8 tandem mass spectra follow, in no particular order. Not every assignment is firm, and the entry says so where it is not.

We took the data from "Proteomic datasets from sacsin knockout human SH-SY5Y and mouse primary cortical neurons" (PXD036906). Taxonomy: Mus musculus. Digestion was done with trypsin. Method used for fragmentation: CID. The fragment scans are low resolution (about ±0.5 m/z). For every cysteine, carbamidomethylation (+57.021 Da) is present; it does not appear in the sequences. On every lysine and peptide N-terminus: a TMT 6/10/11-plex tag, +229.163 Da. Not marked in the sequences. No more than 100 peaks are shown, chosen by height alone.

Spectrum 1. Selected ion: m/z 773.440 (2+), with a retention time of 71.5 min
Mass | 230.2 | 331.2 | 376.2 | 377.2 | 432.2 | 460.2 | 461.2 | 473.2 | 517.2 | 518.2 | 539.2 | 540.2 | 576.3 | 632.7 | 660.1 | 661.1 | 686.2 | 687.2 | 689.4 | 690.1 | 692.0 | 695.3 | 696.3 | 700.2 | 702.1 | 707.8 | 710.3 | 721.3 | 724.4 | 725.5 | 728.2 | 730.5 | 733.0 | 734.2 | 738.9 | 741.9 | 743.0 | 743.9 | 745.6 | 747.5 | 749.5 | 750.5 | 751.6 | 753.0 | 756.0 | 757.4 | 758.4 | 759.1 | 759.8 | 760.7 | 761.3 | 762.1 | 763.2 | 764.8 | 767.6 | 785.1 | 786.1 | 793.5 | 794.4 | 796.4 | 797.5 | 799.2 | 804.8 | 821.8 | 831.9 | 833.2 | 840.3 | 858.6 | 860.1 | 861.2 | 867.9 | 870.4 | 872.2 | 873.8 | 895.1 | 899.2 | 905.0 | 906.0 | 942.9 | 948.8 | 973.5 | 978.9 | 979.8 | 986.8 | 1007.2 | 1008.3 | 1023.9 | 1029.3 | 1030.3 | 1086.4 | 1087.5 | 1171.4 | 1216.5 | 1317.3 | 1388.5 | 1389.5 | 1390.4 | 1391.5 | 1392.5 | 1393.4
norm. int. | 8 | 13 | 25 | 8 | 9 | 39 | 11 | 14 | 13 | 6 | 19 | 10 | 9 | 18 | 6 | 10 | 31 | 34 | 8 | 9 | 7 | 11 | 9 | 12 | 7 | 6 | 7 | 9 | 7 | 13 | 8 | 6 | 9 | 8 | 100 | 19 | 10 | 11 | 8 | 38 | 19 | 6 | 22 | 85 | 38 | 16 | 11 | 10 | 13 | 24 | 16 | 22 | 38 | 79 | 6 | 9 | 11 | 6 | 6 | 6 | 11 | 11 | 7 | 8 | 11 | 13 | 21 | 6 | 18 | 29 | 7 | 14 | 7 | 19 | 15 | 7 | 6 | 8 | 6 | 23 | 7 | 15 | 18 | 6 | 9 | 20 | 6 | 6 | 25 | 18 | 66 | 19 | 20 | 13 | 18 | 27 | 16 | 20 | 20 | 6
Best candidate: TEGPFVFYK (prob. 0.75)
Measured neutral mass: 1544.865 Da
Interpreted peaks: 331.2 -> b1; 376.2 -> y1; 377.2 -> y1 13C; 432.2 -> a2; 460.2 -> b2; 461.2 -> b2 13C; 517.2 -> b3; 518.2 -> b3 13C; 539.2 -> y2; 686.2 -> y3; 761.3 -> b5; 764.8 -> parent-H2O(2+); 1086.4 -> y7

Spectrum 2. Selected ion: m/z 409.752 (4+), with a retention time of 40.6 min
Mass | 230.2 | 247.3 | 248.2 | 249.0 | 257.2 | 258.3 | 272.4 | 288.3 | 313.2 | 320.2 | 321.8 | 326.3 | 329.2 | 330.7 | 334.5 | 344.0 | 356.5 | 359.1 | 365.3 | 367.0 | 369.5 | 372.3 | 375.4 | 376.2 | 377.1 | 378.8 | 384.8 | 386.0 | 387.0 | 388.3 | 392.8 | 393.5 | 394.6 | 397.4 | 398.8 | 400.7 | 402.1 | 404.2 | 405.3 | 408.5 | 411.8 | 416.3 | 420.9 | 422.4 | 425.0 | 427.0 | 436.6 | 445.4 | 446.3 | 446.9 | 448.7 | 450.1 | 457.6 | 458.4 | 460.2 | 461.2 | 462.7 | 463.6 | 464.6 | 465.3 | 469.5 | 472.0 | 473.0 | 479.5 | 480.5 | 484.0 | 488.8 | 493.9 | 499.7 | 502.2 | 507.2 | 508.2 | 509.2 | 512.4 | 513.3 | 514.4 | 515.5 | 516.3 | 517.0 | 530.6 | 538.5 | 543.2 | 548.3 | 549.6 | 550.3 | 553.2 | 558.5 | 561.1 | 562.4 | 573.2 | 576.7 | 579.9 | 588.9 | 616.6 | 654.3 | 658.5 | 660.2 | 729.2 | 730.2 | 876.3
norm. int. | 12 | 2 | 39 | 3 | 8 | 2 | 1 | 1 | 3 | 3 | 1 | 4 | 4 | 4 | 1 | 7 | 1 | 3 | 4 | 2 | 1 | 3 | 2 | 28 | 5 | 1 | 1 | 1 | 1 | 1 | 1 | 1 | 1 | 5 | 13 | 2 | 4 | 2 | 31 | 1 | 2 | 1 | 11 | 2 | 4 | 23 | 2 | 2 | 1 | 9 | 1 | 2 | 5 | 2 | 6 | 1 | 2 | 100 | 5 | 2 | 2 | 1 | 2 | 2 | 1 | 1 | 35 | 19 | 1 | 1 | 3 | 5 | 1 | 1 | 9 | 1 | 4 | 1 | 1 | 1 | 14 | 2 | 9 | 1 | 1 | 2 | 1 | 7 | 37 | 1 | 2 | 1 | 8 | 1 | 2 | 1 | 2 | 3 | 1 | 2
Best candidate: FSSRRIFHK (prob. 0.95)
Elemental formula: C70[13C]8H124N20[15N]2O16; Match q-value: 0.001; Measured neutral mass: 1634.979 Da; Order not shown by the fragments: F1-I6
Interpreted peaks: 376.2 -> y1; 405.3 -> parent-H2O(4+); 420.9 -> y8(3+) or b8(3+); 488.8 -> b6(2+); 513.3 -> y2; 514.4 -> y2 13C; 562.4 -> b7(2+); 660.2 -> y3

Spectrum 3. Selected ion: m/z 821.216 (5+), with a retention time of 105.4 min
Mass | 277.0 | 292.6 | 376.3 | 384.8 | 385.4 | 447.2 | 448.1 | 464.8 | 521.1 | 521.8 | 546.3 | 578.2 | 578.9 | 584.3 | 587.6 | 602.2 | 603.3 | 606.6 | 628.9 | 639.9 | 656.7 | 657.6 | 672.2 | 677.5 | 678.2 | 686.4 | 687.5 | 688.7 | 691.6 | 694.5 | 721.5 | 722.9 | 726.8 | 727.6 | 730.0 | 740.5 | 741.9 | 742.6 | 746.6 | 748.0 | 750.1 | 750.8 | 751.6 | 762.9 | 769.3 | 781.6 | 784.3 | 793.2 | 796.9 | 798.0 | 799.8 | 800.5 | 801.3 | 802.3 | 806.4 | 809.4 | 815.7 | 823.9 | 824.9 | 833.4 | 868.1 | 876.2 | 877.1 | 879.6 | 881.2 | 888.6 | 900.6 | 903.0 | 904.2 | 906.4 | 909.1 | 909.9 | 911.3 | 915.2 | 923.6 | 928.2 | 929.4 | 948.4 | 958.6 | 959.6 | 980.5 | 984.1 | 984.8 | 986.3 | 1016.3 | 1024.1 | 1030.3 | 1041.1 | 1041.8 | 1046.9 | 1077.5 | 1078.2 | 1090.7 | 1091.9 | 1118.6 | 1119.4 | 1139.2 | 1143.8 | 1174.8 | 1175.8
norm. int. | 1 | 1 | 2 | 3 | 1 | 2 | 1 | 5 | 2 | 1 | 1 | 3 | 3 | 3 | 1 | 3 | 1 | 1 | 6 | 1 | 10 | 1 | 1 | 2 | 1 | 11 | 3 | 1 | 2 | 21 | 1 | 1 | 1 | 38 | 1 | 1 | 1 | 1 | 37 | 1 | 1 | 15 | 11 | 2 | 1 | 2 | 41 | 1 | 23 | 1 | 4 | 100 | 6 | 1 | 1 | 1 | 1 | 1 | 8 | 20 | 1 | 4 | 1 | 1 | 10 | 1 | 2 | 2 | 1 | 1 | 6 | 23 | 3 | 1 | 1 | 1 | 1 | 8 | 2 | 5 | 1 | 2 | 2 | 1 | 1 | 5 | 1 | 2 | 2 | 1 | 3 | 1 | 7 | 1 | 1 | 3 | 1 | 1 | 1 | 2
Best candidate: not identified
Measured neutral mass: 4101.044 Da

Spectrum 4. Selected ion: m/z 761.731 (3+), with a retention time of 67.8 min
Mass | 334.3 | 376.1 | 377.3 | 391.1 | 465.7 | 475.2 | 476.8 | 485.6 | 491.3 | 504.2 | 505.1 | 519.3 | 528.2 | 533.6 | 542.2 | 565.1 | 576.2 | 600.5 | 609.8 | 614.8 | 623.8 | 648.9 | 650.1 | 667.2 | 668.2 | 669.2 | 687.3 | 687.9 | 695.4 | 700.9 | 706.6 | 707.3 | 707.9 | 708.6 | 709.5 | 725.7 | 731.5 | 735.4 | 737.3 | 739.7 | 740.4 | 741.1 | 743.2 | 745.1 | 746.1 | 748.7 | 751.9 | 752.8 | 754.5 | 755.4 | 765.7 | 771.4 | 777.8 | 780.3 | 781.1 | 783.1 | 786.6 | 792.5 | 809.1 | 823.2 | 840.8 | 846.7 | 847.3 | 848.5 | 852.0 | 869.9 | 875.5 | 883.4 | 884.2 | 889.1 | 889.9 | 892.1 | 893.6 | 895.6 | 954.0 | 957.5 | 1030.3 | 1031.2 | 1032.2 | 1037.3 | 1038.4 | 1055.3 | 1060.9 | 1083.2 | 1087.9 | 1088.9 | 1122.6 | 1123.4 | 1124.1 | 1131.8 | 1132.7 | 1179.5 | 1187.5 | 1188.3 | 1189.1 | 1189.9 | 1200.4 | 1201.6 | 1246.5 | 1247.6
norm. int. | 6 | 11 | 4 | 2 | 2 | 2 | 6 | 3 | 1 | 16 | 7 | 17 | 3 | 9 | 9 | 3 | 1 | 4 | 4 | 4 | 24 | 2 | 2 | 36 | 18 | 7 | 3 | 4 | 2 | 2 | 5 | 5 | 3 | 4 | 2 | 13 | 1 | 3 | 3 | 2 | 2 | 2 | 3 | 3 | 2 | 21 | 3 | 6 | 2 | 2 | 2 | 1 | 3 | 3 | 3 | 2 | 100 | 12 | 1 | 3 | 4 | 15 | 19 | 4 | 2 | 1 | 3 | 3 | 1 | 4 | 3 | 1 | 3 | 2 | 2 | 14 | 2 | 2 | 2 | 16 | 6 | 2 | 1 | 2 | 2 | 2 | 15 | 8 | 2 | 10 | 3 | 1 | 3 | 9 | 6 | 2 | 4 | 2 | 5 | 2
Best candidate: unidentified
Measured neutral mass: 2282.171 Da

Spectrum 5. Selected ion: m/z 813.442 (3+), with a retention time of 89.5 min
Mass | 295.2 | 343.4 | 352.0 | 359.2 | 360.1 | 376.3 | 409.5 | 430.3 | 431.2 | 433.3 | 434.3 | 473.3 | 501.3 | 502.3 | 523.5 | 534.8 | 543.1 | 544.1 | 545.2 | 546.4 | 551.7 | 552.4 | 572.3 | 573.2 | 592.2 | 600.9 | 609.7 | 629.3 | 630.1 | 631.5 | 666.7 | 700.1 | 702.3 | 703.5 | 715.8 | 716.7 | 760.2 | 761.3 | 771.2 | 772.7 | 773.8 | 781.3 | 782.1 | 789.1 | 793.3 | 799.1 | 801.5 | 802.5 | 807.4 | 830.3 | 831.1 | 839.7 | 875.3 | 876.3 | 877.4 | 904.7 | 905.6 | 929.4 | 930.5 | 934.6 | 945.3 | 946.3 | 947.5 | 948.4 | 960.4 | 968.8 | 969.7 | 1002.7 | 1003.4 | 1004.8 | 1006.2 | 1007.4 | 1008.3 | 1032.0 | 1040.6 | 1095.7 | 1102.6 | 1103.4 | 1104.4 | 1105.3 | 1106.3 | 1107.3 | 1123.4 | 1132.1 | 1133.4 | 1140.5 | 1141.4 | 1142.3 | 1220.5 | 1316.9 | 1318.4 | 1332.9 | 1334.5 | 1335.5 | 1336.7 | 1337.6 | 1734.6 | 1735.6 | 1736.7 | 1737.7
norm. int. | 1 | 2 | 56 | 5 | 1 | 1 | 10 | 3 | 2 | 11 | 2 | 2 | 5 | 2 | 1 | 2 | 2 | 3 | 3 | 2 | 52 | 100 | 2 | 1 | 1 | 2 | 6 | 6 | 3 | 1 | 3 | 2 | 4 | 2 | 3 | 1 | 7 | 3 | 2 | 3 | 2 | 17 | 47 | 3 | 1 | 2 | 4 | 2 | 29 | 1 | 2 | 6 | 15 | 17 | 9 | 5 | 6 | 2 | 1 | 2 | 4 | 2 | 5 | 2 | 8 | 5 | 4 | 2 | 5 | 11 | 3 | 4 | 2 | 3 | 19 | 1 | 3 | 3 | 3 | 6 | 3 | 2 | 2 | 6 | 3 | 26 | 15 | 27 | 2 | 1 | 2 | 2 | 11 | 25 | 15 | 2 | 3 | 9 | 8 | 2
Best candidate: not identified
Measured neutral mass: 2437.304 Da

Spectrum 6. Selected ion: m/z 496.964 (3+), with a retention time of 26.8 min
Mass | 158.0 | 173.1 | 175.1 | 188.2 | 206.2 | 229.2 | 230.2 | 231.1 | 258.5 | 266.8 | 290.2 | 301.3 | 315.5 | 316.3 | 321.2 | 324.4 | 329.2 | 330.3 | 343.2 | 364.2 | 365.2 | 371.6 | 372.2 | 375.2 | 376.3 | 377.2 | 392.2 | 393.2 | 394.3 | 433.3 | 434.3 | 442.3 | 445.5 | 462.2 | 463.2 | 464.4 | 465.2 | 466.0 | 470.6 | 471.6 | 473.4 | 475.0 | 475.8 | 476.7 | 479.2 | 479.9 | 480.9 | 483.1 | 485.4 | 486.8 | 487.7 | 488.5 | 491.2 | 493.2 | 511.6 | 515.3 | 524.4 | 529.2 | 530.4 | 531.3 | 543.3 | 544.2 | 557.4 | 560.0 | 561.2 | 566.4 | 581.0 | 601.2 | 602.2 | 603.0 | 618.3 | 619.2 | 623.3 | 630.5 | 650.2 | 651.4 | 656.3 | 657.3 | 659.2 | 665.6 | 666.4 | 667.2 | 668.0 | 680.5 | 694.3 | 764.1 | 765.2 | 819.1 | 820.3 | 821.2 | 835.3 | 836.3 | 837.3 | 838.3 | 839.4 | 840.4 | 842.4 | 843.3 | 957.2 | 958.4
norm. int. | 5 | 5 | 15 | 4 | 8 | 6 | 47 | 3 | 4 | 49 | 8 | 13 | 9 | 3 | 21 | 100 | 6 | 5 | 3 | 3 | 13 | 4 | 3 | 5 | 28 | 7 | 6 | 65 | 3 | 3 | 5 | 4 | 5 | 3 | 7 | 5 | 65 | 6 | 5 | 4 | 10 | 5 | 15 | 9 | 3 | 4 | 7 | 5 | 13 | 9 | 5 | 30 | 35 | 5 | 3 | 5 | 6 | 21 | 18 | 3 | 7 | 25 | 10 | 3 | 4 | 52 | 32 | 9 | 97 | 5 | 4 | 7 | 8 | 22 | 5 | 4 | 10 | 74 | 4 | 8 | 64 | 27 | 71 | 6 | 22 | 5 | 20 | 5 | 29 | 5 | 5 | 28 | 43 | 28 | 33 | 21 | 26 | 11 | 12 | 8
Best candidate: VISPSEDRK (prob. 0.45)
Measured neutral mass: 1487.870 Da
Interpreted peaks: 266.8 -> y2(2+); 301.3 -> a1; 321.2 -> y6(3+); 324.4 -> y3(2+); 329.2 -> b1; 376.3 -> y1; 377.2 -> y1 13C; 442.3 -> b2; 480.9 -> y6(2+); 491.2 -> parent-H2O(3+); 524.4 -> y7(2+); 529.2 -> b3; 557.4 -> b8(2+); 581.0 -> y8(2+); 630.5 -> y3-NH3; 842.4 -> b6; 843.3 -> b6 13C

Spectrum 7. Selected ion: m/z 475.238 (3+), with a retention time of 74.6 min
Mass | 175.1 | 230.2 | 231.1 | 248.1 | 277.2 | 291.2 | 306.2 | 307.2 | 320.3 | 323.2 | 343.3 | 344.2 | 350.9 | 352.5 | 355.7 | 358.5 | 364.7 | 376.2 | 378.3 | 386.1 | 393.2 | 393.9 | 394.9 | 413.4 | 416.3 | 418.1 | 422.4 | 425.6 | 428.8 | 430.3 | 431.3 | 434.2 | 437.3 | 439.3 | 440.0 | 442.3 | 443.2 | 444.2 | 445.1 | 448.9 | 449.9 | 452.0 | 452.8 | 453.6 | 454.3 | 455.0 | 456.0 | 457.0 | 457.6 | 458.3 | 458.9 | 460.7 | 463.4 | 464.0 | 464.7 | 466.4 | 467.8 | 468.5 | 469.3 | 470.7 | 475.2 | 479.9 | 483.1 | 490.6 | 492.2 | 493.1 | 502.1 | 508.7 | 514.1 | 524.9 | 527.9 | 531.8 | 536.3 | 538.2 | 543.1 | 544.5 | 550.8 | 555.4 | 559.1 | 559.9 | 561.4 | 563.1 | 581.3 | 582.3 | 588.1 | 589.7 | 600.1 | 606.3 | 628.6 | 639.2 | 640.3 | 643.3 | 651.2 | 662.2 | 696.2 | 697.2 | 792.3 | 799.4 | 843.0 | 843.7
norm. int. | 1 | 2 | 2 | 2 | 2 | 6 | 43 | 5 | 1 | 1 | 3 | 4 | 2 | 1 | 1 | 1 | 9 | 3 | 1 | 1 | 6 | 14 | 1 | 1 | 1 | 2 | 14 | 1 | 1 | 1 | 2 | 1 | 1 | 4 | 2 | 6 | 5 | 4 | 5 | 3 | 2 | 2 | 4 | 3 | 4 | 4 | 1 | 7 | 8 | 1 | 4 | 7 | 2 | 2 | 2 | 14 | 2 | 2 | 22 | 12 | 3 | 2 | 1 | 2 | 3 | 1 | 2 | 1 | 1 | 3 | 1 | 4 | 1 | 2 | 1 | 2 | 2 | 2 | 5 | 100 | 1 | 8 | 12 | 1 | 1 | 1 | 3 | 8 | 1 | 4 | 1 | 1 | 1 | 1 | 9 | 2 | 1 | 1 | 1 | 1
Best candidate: VDHFGFADMR (prob. 0.90)
Elemental formula: C61[13C]4H95N16[15N]O17S; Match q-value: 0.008; Measured neutral mass: 1422.692 Da; Order not shown by the fragments: V1-H3, A7-D8, M9-R10
Interpreted peaks: 306.2 -> y2; 364.7 -> b4(2+); 393.2 -> b5(2+); 422.4 -> y7(2+); 457.6 -> b6-H2O(2+); 469.3 -> parent-H2O(3+); 492.2 -> y4; 493.1 -> y4 13C; 559.9 -> b8(2+); 581.3 -> b3; 582.3 -> b3 13C; 639.2 -> y5; 640.3 -> y5 13C; 696.2 -> y6; 697.2 -> y6 13C

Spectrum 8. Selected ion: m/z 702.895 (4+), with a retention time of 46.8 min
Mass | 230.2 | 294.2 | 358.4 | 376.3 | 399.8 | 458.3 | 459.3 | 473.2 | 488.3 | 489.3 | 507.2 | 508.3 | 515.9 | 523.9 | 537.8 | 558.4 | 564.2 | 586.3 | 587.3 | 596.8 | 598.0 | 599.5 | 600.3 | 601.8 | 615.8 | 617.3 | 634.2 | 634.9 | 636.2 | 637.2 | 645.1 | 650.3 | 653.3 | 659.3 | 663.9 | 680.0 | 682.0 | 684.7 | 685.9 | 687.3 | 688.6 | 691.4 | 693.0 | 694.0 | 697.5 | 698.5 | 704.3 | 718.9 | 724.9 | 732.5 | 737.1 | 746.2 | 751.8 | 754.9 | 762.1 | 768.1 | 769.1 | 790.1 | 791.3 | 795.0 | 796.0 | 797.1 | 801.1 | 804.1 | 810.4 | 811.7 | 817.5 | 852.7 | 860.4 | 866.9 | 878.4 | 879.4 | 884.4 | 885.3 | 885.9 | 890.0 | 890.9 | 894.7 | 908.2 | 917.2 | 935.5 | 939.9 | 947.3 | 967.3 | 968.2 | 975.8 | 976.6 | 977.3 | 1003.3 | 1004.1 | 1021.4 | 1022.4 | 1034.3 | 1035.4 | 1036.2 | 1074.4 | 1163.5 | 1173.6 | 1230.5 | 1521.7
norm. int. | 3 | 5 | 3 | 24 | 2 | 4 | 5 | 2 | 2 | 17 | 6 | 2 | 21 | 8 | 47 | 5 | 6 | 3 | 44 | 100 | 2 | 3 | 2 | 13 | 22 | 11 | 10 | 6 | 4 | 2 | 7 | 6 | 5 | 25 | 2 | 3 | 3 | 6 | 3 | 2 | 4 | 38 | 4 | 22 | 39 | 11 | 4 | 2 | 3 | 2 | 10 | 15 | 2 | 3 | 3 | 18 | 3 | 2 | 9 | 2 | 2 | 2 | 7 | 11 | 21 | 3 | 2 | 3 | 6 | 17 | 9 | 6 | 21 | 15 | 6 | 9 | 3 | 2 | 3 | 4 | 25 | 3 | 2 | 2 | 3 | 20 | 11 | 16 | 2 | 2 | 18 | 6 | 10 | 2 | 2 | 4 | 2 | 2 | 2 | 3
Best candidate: KGAAEDGDKLDIGNTEMK (prob. 0.95)
Elemental formula: C109[13C]16H210N26[15N]4O39S; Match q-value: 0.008; Measured neutral mass: 2807.551 Da; Order not shown by the fragments: G2-D6, G7-D8, K9-D11, I12-N14
Interpreted peaks: 376.3 -> y1; 489.3 -> y2-H2O; 507.2 -> y2; 508.3 -> y2 13C; 515.9 -> b6(2+); 587.3 -> b1; 596.8 -> b11(3+); 601.8 -> b8(2+); 636.2 -> y3; 637.2 -> y3 13C; 687.3 -> a3; 691.4 -> b14(3+); 697.5 -> b3-H2O; 698.5 -> b3-H2O 13C; 737.1 -> y4; 768.1 -> b16(3+); 804.1 -> y10(2+); 890.0 -> y12(2+); 1021.4 -> y7; 1022.4 -> y7 13C